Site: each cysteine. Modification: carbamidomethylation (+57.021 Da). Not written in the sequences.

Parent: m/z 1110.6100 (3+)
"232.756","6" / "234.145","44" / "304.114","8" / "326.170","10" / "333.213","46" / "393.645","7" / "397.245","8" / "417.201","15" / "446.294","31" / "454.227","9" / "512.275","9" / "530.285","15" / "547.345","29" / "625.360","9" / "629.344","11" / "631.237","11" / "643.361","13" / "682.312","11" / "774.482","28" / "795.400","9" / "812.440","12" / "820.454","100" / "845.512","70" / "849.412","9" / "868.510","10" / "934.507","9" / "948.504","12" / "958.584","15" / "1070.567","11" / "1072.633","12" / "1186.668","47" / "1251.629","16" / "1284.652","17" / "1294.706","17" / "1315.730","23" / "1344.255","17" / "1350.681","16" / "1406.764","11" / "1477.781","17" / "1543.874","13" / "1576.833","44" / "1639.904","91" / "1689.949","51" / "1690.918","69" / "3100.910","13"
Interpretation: LISDTLVEYTVKDVIPDLQNNIANLTIVSK via the M+1 peak
Est. probability: 0.85
Competing matches: anything else (confidence 0.15)
Molecular formula: C149H250N36O49 | Theoretical neutral mass: 3327.8177 Da | Taxon: Caenorhabditis elegans | Precursor neutral mass: 3328.808 Da (M+1 peak) | Residues the ladder does not order: L1-T5, V7-D13, P16-Q19, N24-L25, S29-K30
Assignments:
- 234.145: y2
- 304.114: internal-SDT
- 326.170: internal-IPD
- 333.213: y3
- 446.294: y4
- 454.227: internal-PDLQ
- 512.275: b5-H2O
- 530.285: b5
- 547.345: y5
- 625.360: b6-H2O
- 643.361: b6
- 682.312: internal-PDLQNN
- 774.482: y7
- 820.454: y15++
- 845.512: y8
- 958.584: y9
- 1072.633: y10
- 1186.668: y11
- 1477.781: b13
- 1576.833: b14
- 1639.904: y15
- 1689.949: b15

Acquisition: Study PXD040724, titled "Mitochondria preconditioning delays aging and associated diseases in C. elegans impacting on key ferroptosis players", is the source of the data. Biological source: Caenorhabditis elegans. Sample details: material: whole worms; extract: tryptic digest of worm lysate. Digestion: trypsin. Acquisition was done on Q Exactive.